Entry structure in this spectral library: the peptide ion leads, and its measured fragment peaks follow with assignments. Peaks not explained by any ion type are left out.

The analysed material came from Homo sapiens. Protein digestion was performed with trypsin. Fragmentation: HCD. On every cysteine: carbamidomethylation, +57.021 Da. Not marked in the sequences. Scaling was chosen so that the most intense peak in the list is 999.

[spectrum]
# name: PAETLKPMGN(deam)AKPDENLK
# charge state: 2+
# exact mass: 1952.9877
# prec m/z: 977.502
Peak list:
    1314.635: 999 "y(12)"
    399.187: 540 "b(4)"
    715.361: 515 "y(6)"
    298.139: 509 "b(3)"
    381.176: 381 "b(4)-H2O"
    494.260: 294 "b(5)-H2O"
    129.102: 293 "y(1)-H2O"
    484.276: 275 "a(5)"
    512.271: 238 "b(5)"
    169.097: 221 "b(2)"
    600.280: 189 "internal PMGN(deam)AK"
    1442.729: 171 "y(13)"
    640.365: 166 "b(6)"
    914.492: 165 "y(8)"
    1296.621: 143 "y(12)-H2O"
    456.171: 123 "internal PDEN"
    1217.581: 99 "y(11)"
    1086.541: 98 "y(10)"
    503.282: 94 "y(4)"
    1239.636: 85 "b(12)"
    242.186: 74 "y(2)-H2O"
    401.149: 73 "internal PMGN(deam)"
    302.134: 71 "internal AET"
    569.257: 67 "internal PDENL"
    147.113: 62 "y(1)"
    141.102: 58 "a(2)"
    843.450: 58 "y(7)"
    374.239: 57 "y(3)"
    270.145: 56 "a(3)"
    342.129: 56 "internal PDE"
    721.863: 55 "y(13)++"
    657.818: 51 "y(12)++"
    371.193: 51 "a(4)"
    472.184: 43 "internal PMGN(deam)A"
    697.348: 41 "y(6)-H2O"
    213.087: 40 "internal PD"
    485.272: 38 "y(4)-H2O"
    260.197: 35 "y(2)"
    231.097: 34 "internal ET"
    622.352: 34 "b(6)-H2O"
    737.414: 34 "b(7)"
    618.306: 34 "y(5)"
    698.335: 33 "y(6)-NH3"
Certainty: high

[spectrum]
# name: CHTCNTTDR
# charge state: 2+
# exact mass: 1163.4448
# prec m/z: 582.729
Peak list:
    298.096: 999 "b(2)"
    867.359: 978 "y(7)"
    175.118: 585 "y(1)"
    766.312: 330 "y(6)"
    502.713: 285 "y(8)++"
    110.071: 280 "imm. H"
    493.706: 255 "y(8)-H2O++"
    849.350: 164 "y(7)-H2O"
    606.277: 127 "y(5)"
    270.099: 121 "a(2)"
    850.341: 95 "y(7)-NH3"
    399.143: 73 "b(3)"
    492.236: 71 "y(4)"
    112.087: 70 "imm. R-NH3"
    158.092: 42 "y(1)-NH3"
    133.042: 36 "a(1)"
    990.341: 34 "b(8)"
    391.194: 29 "y(3)"
    381.137: 26 "b(3)-H2O"
Certainty: high